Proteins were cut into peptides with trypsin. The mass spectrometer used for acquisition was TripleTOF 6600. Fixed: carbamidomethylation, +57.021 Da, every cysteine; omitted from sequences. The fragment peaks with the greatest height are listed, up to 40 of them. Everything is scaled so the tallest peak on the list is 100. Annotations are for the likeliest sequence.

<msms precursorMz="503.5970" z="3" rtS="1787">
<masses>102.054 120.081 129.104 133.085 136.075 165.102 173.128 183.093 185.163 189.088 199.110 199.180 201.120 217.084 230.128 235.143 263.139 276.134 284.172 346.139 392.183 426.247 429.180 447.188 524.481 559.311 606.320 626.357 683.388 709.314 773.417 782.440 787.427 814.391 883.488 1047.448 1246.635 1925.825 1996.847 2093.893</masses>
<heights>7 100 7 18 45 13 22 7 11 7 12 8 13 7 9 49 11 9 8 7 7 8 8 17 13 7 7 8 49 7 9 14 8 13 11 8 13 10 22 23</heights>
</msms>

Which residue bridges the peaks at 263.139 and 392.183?
A gap of 129.044 fits glutamate (E), residue mass 129.043.

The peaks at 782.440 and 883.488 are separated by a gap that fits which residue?
Spacing 101.048 -> threonine (T), residue mass 101.048.

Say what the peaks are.
284.172	y2
426.247	y4
626.357	y6
683.388	y7
782.440	y8
883.488	y9
559.311	y11++
1246.635	y12
263.139	b2
392.183	b3
129.104	y1-H2O
709.314	b6-H2O
235.143	a2
173.128	int TV-CO
189.088	int ES-CO
201.120	int TV
217.084	int ES
102.054	immonium E
120.081	immonium F
136.075	immonium Y

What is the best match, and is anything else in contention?
YVESFTVGSLAAHK
Assignment confidence: firm, 99%

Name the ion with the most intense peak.
The peak at m/z 120.081 comes from immonium F, that is, the immonium ion of phenylalanine.